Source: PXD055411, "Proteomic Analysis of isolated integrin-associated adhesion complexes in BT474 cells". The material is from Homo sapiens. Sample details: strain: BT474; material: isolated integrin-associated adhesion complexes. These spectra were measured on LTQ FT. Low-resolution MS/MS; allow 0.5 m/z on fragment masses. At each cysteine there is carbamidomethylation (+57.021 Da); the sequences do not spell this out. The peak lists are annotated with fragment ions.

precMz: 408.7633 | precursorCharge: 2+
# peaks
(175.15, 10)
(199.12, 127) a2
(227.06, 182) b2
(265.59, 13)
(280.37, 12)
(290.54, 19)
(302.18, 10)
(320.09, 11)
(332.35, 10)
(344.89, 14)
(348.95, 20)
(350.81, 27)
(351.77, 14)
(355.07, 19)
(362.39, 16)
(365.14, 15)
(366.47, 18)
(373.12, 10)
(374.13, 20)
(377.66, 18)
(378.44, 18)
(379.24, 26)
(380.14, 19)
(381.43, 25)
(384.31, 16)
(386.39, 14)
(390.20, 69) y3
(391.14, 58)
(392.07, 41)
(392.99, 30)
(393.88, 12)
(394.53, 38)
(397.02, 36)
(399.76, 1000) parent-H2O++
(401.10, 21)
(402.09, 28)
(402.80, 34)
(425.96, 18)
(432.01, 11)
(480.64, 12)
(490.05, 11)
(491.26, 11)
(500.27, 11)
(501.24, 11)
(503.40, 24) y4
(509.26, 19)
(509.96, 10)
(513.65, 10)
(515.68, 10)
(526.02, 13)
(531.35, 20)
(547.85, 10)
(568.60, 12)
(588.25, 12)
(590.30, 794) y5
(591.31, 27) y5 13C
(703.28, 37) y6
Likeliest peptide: IISP(ox)KVK(ox), low / ILSP(ox)KVK(ox), very low / LLSEVKK, very low
Measured neutral mass: 815.512 Da